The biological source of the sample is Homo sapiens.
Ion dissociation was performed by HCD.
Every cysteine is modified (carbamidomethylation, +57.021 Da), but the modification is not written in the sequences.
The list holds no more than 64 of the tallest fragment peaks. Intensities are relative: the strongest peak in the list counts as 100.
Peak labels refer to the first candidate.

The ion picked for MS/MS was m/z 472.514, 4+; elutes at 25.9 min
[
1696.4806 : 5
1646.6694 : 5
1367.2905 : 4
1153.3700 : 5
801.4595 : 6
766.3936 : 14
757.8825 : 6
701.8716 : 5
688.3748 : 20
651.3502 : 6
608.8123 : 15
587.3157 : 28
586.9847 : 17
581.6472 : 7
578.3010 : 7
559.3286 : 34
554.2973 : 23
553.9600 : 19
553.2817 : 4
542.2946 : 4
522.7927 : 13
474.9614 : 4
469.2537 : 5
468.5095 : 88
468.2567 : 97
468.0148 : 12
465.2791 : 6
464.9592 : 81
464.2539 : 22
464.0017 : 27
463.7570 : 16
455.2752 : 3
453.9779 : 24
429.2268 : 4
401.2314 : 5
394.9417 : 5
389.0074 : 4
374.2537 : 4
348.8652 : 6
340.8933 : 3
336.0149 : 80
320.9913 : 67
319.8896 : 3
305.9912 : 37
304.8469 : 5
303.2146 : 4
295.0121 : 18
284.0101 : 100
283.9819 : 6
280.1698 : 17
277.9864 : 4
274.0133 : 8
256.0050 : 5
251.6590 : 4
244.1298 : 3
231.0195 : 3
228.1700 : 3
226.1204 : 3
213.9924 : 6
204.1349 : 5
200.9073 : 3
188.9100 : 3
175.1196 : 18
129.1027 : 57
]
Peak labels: {"y1+ +R": 175.1196, "y2+ +K": 303.2146, "y3+ +A": 374.2537, "y5++ +GA": 251.6590, "y6+ +G": 559.3286, "y6++": 280.1698, "y7+ +E": 688.3748, "y8+ +L": 801.4595, "y8++": 401.2314, "y9++ +K": 465.2791, "y10++ +D": 522.7927, "y10+++": 348.8652, "y11++ +E": 587.3157, "y12++ +Q": 651.3502, "y13++ +T": 701.8716, "y13+++": 468.2567, "y14++ +E": 766.3936, "y15+++ +K": 553.9600, "y16+++ +V": 586.9847, "b2+ +KV": 228.1700, "y11-H2O++": 578.3010, "y14-NH3++": 757.8825, "p-H2O++++": 468.0148, "y15+++ isotope": 554.2973}
Hits:
- KVKETQEDKLEGGAAKR: 0.99
Matched intensity: 33%
Source protein: Band 4.1-like protein 2 (EPB41L2, O43491)
Species: Homo sapiens
Residues the ladder does not order: G13-A14